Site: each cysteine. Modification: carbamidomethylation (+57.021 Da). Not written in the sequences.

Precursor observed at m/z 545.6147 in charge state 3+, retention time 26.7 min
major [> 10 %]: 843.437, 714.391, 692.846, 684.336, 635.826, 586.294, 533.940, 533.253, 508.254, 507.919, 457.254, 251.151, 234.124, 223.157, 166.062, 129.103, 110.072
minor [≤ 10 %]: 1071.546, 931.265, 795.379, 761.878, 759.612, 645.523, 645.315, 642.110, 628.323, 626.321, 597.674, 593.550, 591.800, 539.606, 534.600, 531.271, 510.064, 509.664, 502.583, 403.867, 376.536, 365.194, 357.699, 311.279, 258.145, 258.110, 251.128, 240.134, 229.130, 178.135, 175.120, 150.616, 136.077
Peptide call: LHNAQEVEKEPGQR (99%)
Mods: none; Formula: C68H111N23O24; Monoisotopic mass: 1633.8172 Da; Mass error: +3.1 ppm; Explained intensity: 72%; Bond coverage: 9 of 13; Protein: DNA ligase 3 (LIG3, P49916); Location: 455-468; Organism: Homo sapiens; Precursor neutral mass: 1633.822 Da
What each peak is:
m/z 110.072: imm. H
m/z 175.120: y1
m/z 223.157: a2
m/z 229.130: y4(2+)
m/z 240.134: internal EK-H2O
m/z 251.151: b2
m/z 258.110: internal QE
m/z 258.145: internal EK
m/z 357.699: y6(2+)
m/z 365.194: b3
m/z 457.254: y4
m/z 507.919: y13(3+)
m/z 508.254: y13(3+) isotope
m/z 539.606: p-H2O(3+)
m/z 586.294: y5
m/z 635.826: y11(2+)
m/z 684.336: y12-NH3(2+)
m/z 692.846: y12(2+)
m/z 714.391: y6
m/z 843.437: y7
m/z 1071.546: y9

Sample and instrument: The sample was prepared from Homo sapiens. Which fragmentation method? HCD.